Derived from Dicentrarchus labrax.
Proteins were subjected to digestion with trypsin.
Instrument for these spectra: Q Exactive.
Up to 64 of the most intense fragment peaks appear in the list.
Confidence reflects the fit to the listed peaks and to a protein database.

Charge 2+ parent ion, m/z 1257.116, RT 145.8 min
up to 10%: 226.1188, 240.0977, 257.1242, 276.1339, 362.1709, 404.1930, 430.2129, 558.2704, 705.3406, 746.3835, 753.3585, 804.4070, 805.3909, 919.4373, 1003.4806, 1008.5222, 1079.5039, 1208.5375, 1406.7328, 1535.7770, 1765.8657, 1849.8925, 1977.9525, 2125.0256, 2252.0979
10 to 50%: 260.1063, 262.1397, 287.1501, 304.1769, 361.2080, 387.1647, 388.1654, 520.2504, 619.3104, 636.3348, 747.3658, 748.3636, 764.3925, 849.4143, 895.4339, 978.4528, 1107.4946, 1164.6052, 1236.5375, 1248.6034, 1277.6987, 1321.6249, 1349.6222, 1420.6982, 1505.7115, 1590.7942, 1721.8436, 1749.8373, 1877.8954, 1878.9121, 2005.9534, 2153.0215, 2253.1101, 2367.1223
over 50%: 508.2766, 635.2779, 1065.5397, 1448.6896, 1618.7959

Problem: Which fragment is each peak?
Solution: b12 = 1448.6896; b5 = 635.2779; y9 = 1065.5397; b14 = 1618.7959; y4 = 508.2766; b10 = 1236.5375; y2 = 262.1397; b11 = 1349.6222; a12 = 1420.6982; y3 = 361.2080; y7 = 895.4339; b16 iso1 = 1878.9121; b15 = 1749.8373; b6 = 748.3636; b8 = 978.4528; b9 = 1107.4946; b13 = 1505.7115; b17 = 2005.9534; b16 = 1877.8954; y10 = 1164.6052; y6 = 764.3925; a14 = 1590.7942; y5 = 636.3348; internal MQ = 260.1063; internal MQQ = 388.1654; b19 iso1 = 2253.1101; b2-NH3 = 287.1501; precursor-NH3++ = 1248.6034; y6-NH3 = 747.3658; a15 = 1721.8436; b4 = 520.2504; a11 = 1321.6249; b18 = 2153.0215; b20 = 2367.1223; y5-NH3 = 619.3104; b7 = 849.4143; y11 = 1277.6987; b2 = 304.1769; a17 = 1977.9525; y8 = 1008.5222; a10 = 1208.5375; y13 = 1535.7770; y15 = 1765.8657; y12 = 1406.7328; internal QF = 276.1339; b19 = 2252.0979; b13++ = 753.3585; y6-H2O = 746.3835; a16 = 1849.8925; internal GLMQ = 430.2129; internal QQ = 257.1242; b17++ = 1003.4806; a9 = 1079.5039; a18 = 2125.0256; internal QQF = 404.1930; internal FVD = 362.1709

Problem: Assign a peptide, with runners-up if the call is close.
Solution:
1. FRSEDITEEELVGLMQQFVDK [99%]

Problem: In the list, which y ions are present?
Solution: y2, y3, y4, y5, y6, y7, y8, y9, y10, y11, y12, y13 and y15.